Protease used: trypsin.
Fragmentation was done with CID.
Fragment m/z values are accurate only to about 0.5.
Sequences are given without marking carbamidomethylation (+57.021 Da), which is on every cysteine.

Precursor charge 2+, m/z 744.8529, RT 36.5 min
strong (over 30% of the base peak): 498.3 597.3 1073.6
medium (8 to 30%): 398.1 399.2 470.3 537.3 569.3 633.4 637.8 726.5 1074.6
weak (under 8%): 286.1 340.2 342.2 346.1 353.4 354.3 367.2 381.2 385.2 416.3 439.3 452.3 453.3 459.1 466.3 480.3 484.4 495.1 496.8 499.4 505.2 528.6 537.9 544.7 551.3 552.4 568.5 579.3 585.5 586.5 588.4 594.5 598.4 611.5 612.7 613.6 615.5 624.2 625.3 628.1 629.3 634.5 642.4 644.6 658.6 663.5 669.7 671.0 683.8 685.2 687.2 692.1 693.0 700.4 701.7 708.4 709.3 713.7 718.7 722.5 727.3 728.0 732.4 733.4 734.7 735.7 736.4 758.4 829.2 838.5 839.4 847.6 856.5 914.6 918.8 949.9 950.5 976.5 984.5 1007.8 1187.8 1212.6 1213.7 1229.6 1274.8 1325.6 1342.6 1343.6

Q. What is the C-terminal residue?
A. Lysine (K).

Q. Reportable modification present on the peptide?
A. No, nothing to report.

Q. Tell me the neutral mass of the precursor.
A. 1487.691 Da = 2 × (m/z − 1.00728).

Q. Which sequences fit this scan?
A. DVSNPEDVQNMIK - 99%

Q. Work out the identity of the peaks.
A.
- y9, 1073.6
- b4-NH3, 399.2
- y9^2, 537.3
- y11^2, 637.8
- y5, 633.4
- y9 iso1, 1074.6
- b12, 1342.6
- y10^2, 594.5
- y6, 732.4
- y4, 505.2
- y7, 847.6
- b8, 856.5
- y10, 1187.8
- b9, 984.5
- b8-NH3, 839.4
- y8, 976.5
- b12-NH3, 1325.6
- b4, 416.3
- y11, 1274.8
- y5 iso1, 634.5
- b8-H2O, 838.5
- b11, 1229.6
- b12 iso1, 1343.6
- y6 iso1, 733.4

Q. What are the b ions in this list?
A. b4, b8, b9, b11 and b12.